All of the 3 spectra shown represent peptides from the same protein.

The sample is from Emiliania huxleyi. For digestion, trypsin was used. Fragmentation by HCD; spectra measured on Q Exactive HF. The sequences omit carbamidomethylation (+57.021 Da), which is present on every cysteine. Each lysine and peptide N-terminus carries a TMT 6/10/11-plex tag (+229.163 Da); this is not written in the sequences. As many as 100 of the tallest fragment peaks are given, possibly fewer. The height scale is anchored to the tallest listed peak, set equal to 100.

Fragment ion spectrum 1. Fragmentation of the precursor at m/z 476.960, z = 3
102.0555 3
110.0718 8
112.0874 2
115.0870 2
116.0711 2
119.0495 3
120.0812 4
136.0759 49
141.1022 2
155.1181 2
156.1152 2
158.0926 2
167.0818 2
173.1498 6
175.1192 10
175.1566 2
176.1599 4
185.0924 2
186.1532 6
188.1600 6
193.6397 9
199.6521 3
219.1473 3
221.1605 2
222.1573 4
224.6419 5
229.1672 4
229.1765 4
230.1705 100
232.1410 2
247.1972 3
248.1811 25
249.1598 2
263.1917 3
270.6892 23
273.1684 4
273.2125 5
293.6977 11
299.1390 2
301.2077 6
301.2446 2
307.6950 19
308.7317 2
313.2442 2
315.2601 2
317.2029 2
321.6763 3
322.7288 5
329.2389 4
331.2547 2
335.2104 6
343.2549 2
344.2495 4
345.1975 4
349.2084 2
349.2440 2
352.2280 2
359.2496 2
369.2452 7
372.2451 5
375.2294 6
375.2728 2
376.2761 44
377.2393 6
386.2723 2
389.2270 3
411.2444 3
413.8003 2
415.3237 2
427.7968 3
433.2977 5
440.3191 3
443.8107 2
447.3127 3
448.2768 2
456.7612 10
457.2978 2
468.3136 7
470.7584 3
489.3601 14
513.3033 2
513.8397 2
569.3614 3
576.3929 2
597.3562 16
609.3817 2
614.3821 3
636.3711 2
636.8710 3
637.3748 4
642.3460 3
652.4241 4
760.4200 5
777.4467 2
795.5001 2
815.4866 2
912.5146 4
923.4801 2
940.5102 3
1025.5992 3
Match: RVEYYIK
Certainty: high
Ion assignments:
y1	376.2761
y2	489.3601
y3	652.4241
y4	815.4866
b1	386.2723
b1^2	193.6397
b3	614.3821
b3^2	307.6950
b4	777.4467
b4^2	389.2270
b5	940.5102
b5^2	470.7584
y1-NH3	359.2496
b2-NH3	468.3136
b3-NH3	597.3562
b4-NH3	760.4200
b5-NH3	923.4801
a5	912.5146
imm. E	102.0555
imm. R-NH3	112.0874
imm. Y	136.0759
intact tag	230.1705

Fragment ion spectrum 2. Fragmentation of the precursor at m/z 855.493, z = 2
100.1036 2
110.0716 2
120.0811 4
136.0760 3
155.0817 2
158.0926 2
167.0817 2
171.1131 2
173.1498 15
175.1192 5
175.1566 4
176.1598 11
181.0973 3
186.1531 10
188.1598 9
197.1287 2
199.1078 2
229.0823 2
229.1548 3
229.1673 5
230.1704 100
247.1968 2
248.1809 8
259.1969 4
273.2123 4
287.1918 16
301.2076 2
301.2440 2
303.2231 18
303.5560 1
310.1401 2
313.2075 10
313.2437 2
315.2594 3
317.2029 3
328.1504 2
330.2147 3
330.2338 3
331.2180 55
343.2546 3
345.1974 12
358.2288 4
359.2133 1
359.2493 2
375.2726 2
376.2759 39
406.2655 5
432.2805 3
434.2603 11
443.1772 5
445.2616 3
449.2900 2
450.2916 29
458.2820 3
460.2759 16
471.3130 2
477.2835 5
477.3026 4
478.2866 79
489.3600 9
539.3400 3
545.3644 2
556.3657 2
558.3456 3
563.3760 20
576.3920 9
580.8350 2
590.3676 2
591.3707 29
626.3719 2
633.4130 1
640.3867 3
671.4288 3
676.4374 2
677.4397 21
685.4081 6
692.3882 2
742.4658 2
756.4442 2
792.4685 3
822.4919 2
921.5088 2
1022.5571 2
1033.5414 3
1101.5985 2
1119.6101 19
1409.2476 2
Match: TFIPTEDTSLK
Certainty: high
Ion assignments:
y1	376.2759
y2	489.3600
y3	576.3920
y4	677.4397
y5	792.4685
y6	921.5088
y7	1022.5571
y8	1119.6101
b1	331.2180
b2	478.2866
b3	591.3707
b7	1033.5414
y1-NH3	359.2493
y8-H2O	1101.5985
b2-H2O	460.2759
a1	303.2231
a2	450.2916
a3	563.3760
internal PT-CO	171.1131
internal PT-H2O	181.0973
internal PT	199.1078
internal PTE-H2O	310.1401
internal PTE	328.1504
internal PTED	443.1772
imm. F	120.0811
intact tag	230.1704

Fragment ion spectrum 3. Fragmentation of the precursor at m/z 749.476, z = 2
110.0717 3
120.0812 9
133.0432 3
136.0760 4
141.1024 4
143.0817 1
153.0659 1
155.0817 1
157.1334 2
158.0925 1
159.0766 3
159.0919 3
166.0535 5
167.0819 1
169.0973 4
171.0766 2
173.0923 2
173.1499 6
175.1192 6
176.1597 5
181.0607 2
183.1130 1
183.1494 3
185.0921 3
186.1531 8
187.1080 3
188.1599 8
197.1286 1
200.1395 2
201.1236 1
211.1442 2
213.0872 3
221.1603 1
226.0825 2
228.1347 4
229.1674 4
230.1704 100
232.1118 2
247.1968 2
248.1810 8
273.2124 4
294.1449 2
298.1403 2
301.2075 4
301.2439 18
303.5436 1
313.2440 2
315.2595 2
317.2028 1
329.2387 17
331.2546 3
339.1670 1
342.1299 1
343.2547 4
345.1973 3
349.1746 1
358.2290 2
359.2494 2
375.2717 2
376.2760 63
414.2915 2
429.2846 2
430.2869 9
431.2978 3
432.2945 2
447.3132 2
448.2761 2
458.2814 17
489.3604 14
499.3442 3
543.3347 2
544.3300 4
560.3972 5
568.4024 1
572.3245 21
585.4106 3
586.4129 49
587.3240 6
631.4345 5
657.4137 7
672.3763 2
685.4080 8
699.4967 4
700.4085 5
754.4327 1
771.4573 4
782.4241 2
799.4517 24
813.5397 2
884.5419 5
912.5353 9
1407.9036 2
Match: VENLNIPLK
Certainty: high
Ion assignments:
y1	376.2760
y2	489.3604
y3	586.4129
y4	699.4967
y5	813.5397
b1	329.2387
b2	458.2814
b3	572.3245
b4	685.4080
b5	799.4517
b6	912.5353
y1-NH3	359.2494
y3-H2O	568.4024
b5-NH3	782.4241
a1	301.2439
a2	430.2869
a3	544.3300
a4	657.4137
a5	771.4573
a6	884.5419
internal IP-CO	183.1494
internal NL-CO	200.1395
internal IP	211.1442
internal NL	228.1347
intact tag	230.1704

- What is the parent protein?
  Uncharacterized protein (EMIHUDRAFT_455078, R1DLJ1).

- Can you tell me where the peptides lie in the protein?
  VENLNIPLK (82-90), TFIPTEDTSLK (300-310), RVEYYIK (339-345).

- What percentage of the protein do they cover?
  The covered part amounts to 27 of 845 residues (3%).